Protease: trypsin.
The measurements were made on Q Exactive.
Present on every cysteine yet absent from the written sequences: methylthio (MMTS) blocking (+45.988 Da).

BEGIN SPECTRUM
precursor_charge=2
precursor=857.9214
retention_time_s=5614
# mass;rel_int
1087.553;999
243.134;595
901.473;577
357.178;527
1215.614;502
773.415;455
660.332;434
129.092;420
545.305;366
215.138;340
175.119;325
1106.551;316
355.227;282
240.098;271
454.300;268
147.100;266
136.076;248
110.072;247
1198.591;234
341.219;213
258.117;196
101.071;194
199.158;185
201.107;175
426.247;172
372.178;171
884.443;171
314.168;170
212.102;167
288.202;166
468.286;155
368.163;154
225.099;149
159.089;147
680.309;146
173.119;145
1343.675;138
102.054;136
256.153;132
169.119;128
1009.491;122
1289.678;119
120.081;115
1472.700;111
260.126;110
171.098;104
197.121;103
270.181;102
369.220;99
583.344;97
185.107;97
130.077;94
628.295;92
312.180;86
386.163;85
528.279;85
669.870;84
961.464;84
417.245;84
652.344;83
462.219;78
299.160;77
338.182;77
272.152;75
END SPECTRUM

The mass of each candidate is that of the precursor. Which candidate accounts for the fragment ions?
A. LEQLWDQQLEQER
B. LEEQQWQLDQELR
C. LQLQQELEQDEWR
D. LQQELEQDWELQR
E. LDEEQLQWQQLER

B: LEEQQWQLDQELR. b and y ion matches: 3 for A, 13 for B, 2 for C, 2 for D and 3 for E.

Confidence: 99%
Explained peaks: 101.071 Imm-Q, 102.054 Imm-E, 159.089 Imm-W, 175.119 y1, 215.138 a2, 243.134 b2, 288.202 y2, 357.178 internal QLD, 372.178 b3, 417.245 y3, 528.279 y4-NH3, 545.305 y4, 628.295 b5, 660.332 y5, 773.415 y6, 884.443 y7-NH3, 901.473 y7, 1087.553 y8, 1198.591 y9-NH3, 1215.614 y9, 1343.675 y10